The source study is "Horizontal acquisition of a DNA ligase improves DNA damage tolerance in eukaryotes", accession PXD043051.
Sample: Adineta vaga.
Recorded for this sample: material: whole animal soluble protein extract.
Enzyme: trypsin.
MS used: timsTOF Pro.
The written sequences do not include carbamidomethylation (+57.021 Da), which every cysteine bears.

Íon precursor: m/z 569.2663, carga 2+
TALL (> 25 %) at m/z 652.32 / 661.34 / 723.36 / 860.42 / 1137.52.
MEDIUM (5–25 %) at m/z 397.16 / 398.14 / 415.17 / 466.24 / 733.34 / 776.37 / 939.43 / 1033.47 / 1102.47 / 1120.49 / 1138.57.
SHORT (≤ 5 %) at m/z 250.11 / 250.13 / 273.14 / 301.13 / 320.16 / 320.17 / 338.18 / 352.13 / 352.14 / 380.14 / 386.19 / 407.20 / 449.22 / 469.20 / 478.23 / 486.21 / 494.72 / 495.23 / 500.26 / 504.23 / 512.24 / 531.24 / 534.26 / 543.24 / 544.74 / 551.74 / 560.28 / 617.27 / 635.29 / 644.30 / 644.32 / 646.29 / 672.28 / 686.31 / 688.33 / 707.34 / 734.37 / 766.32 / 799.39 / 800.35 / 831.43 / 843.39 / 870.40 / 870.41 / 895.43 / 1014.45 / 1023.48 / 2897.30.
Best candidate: NYHAWQYR
Assignment confidence: 0.99
Also possible: none found
PTMs: none
Molecular formula: C53H68N16O13
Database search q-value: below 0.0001
Precursor neutral mass: 1136.518 Da
Order not shown by the fragments: Y7-R8
Peaks accounted for: {"723.36": "y5", "860.42": "y6", "652.32": "y4", "1137.52": "precursor", "415.17": "b3", "397.16": "b3-18", "466.24": "y3", "398.14": "b3-17", "486.21": "b4", "1023.48": "y7", "301.13": "int YH", "338.18": "y2", "449.22": "y3-17", "843.39": "y6-17", "635.29": "y4-17", "672.28": "b5", "273.14": "int YH-28", "512.24": "y7^2", "800.35": "b6", "644.30": "a5", "386.19": "int AWQ"}